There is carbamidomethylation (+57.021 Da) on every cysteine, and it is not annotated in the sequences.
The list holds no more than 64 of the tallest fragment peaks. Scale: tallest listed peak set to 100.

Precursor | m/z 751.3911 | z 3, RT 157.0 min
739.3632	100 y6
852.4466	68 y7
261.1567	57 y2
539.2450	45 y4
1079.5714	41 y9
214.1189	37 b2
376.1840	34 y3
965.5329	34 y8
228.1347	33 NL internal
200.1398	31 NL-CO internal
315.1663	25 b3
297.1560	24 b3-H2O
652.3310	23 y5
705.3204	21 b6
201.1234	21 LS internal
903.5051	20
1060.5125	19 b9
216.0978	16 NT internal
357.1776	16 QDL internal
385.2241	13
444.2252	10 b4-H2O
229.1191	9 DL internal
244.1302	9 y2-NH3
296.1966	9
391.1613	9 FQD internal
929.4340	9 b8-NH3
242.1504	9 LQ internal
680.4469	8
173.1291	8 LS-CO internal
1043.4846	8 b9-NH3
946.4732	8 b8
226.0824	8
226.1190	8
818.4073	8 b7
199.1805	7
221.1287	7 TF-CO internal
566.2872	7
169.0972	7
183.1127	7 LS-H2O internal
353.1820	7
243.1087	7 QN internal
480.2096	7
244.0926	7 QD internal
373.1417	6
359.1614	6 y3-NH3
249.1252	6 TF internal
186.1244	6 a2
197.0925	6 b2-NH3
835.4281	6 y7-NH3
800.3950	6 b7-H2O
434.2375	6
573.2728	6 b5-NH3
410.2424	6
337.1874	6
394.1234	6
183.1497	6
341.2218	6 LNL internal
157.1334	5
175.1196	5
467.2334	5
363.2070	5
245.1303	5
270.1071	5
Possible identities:
  VNTFQDLQNLNLLSLYDNK	confident, 99%
Mods: none
Molecular formula: C100H158N26O33
Matched intensity: 83%
Bond coverage: 14 of 18
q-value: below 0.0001
Precursor neutral mass: 2251.151 Da
Stretches of unproven order: V1-N2, F4-D6, N18-K19

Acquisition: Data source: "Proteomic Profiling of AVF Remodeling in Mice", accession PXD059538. The material is from Mus musculus. Enzyme: trypsin. The instrument used was Q Exactive HF.